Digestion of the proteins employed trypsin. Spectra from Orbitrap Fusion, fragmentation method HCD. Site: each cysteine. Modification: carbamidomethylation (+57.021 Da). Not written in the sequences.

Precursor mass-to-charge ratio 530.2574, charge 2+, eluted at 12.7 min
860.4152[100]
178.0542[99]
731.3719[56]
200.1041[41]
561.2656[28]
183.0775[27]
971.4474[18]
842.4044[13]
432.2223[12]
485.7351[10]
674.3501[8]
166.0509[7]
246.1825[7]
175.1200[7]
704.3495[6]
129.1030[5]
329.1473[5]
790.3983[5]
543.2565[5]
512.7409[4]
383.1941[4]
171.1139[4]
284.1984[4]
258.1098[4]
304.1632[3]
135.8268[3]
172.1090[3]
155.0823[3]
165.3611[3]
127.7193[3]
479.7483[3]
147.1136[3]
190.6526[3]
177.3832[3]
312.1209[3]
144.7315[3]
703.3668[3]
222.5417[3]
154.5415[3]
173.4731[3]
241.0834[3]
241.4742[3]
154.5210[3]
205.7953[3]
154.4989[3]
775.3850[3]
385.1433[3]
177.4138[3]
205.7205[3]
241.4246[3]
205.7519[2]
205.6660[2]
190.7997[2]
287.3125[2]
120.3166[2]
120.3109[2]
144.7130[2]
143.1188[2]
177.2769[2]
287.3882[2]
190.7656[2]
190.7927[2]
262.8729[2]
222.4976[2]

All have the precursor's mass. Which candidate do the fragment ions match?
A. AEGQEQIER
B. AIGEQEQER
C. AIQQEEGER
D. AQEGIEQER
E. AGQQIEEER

D, namely AQEGIEQER.

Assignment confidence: almost certain
Ion assignments:
143.12 → internal GI-CO
171.11 → internal GI
172.11 → a2+
175.12 → y1+
183.08 → b2-NH3+
200.10 → b2+
258.11 → internal QE
304.16 → y2+
312.12 → b3-NH3+
329.15 → b3+
432.22 → y3+
485.74 → y8-H2O++
543.26 → y4-H2O+
561.27 → y4+
674.35 → y5+
731.37 → y6+
842.40 → y7-H2O+
860.42 → y7+
971.45 → y8-NH3+